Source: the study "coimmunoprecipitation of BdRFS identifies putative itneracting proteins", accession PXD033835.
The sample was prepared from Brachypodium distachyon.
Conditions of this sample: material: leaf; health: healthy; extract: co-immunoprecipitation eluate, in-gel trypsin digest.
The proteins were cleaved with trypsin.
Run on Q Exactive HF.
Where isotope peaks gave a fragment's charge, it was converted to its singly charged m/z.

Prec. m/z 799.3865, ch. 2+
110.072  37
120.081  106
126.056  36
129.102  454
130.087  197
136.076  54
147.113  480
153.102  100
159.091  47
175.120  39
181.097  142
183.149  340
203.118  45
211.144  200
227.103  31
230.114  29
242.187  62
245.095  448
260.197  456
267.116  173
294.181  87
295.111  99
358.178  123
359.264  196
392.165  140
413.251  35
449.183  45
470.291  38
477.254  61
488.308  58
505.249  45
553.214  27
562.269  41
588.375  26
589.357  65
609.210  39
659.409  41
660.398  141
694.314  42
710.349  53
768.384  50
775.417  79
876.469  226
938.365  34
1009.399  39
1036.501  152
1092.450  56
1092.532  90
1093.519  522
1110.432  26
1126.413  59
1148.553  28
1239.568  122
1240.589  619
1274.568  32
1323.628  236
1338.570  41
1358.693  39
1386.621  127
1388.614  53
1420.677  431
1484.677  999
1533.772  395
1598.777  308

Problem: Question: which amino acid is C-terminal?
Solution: K, that is, lysine.

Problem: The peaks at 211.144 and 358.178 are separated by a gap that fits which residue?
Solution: The difference is 147.034, which corresponds to methionine (M) with oxidation, residue mass 147.035.

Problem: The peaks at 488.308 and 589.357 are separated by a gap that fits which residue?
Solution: The gap comes to 101.049. The residue that fits is threonine (T), residue mass 101.048.

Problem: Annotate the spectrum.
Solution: {"147.113": "y1+ +K", "260.197": "y2+ +L", "359.264": "y3+ +V", "488.308": "y4+ +Q(deam)", "589.357": "y5+ +T", "660.398": "y6+ +A", "775.417": "y7+ +D", "876.469": "y8+ +T", "1036.501": "y9+ +C(cam)", "1093.519": "y10+ +G", "1240.589": "y11+ +F", "694.314": "y12++ +M(ox)", "1484.677": "y13+ +P", "211.144": "b2+ +LP", "358.178": "b3+ +M(ox)", "505.249": "b4+ +F", "562.269": "b5+ +G", "938.365": "b8+ +C(cam)TD", "1009.399": "b9+ +A", "1338.570": "b12+ +TQ(deam)V", "129.102": "y1-H2O+", "130.087": "y1-NH3+", "242.187": "y2-H2O+", "1323.628": "y12-CH4SO+", "1420.677": "y13-CH4SO+", "294.181": "b3-CH4SO+", "1092.450": "b10-H2O+", "1274.568": "b12-CH4SO+", "183.149": "a2+", "477.254": "a4+", "245.095": "internal PM(ox)", "267.116": "internal M(ox)F-CO", "295.111": "internal M(ox)F", "392.165": "internal PM(ox)F", "449.183": "internal PM(ox)FG", "120.081": "imm. F"}

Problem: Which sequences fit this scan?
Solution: LPM(ox)FGC(cam)TDATQ(deam)VLK (0.99)

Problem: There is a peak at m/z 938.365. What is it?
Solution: The peak at m/z 938.365 is b8+: the first 8 residues (LPMFGCTD), charge 1+.

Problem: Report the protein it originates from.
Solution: Ribulose bisphosphate carboxylase small subunit, chloroplastic (LOC100825888, I1IWH6), residues 119 to 132 (shared; other genes: 4).

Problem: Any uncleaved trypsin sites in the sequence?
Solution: Count: 0.